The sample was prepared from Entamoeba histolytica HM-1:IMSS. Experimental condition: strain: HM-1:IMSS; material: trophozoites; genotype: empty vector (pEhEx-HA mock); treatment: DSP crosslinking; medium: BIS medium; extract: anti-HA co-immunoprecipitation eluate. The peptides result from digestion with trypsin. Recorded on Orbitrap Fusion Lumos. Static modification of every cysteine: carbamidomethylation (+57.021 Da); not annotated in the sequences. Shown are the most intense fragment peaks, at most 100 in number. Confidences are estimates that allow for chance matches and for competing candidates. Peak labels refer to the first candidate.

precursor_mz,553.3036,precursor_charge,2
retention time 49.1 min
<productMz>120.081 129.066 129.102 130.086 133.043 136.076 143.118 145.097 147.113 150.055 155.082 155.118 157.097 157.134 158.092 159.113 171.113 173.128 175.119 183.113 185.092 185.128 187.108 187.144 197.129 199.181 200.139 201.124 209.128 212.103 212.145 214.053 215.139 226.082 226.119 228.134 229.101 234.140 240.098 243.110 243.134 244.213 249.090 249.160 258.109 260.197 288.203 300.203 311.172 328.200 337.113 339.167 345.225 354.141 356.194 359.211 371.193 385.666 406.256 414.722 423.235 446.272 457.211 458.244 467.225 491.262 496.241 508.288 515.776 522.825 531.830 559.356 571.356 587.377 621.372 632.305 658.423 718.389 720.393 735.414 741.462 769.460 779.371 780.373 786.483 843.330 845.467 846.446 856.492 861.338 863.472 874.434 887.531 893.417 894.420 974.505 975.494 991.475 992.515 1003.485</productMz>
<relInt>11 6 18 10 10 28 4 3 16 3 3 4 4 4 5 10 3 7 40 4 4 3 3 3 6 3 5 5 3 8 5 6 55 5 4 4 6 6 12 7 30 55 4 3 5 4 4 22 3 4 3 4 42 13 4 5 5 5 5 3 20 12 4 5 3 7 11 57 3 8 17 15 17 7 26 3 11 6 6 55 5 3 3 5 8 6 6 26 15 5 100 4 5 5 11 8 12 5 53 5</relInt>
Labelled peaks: y1+ +R = 175.119, y2+ +I = 288.203, y3+ +G = 345.225, y4+ +Y = 508.288, y5+ +L = 621.372, y6+ +N = 735.414, y7+ +Q = 863.472, y8+ +E = 992.515, b2+ +IE = 243.134, b3+ +Q = 371.193, y1-NH3+ = 158.092, y3-NH3+ = 328.200, y4-NH3+ = 491.262, y6-NH3+ = 718.389, y7-NH3+ = 846.446, y8-H2O+ = 974.505, y8-NH3+ = 975.494, b4-H2O+ = 467.225, a2+ = 215.139, GI-CO internal = 143.118, GI internal = 171.113, NL-CO internal = 200.139, NL internal = 228.134, EQ-H2O internal = 240.098, QN internal = 243.110, EQ internal = 258.109, QNL internal = 356.194, imm. Y = 136.076
Match: IEQNLYGIR
Confidence in the match: 0.99
Mods: none; Precursor mass error: -0.1 ppm; Bonds covered: 8 of 8; Protein match: Uncharacterized protein (EHI_035980, C4M7F7); Residues: 543-551; Precursor neutral mass: 1104.593 Da